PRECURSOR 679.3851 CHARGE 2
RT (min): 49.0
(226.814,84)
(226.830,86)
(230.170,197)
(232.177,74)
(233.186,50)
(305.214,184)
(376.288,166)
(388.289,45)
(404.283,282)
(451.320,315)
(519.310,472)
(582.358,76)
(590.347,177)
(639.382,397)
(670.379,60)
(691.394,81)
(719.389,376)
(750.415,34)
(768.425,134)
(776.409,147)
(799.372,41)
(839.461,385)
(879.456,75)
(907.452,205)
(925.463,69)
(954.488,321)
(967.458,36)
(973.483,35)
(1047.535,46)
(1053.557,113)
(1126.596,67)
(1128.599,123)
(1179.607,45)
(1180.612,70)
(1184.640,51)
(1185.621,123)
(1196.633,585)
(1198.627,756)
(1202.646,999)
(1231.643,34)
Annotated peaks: {"intact tag": 305.21, "a1+": 376.29, "b1+": 404.28, "y1+": 451.32, "b2+": 519.31, "y2+": 582.36, "b3+": 590.35, "y3+": 639.38, "parent-H2O++": 670.38, "a4+": 691.39, "b4+": 719.39, "y4-H2O+": 750.42, "y4+": 768.43, "b5+": 776.41, "y5+": 839.46, "a6+": 879.46, "b6+": 907.45, "y6+": 954.49}
Possible peptides:
  [+304.2071]-VDAEGMK[+304.2071] [0.99]
Monoisotopic mass: 1356.7568 Da
Precursor error: -0.9 ppm
Residues the ladder does not order: none

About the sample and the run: enzyme=trypsin. Run on Orbitrap Fusion Lumos.